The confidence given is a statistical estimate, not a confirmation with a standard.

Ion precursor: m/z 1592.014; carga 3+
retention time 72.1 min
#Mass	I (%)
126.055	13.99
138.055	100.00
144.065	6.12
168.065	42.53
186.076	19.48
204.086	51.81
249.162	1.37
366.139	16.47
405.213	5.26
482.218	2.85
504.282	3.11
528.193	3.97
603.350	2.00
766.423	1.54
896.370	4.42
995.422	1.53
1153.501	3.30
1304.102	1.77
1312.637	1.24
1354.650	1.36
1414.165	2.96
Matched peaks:
482.218  y3
896.370  y7
995.422  y8
1153.501  y10
405.213  b3
504.282  b4
603.350  b5
766.423  b6
249.162  a2
138.055  ox HexNAc fragment
144.065  ox HexNAc fragment
168.065  ox HexNAc-2H2O
186.076  ox HexNAc-H2O
204.086  ox HexNAc
366.139  ox HexHexNAc
528.193  ox Hex2HexNAc
1312.637  Y0^2
1414.165  Y1^2
Call: YIQVVYLHNNN(HexNAc5Hex7)ISAVGQNDFC(cam)R (90%)
Calculated monoisotopic mass: 4773.0268 Da
Share of listed intensity explained: 94%
Bonds covered: 8 of 21
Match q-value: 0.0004
Organism: Mus musculus
Stretches of unproven order: Y1-Q3, L7-I12, S13-A14, G16-D19, F20-R22

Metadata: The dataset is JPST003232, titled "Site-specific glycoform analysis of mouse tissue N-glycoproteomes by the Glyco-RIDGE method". The sample under study is from Mus musculus. Recorded for this sample: material: stomach. The proteins had been digested by trypsin. Measurements were performed with LTQ Orbitrap Velos as the instrument.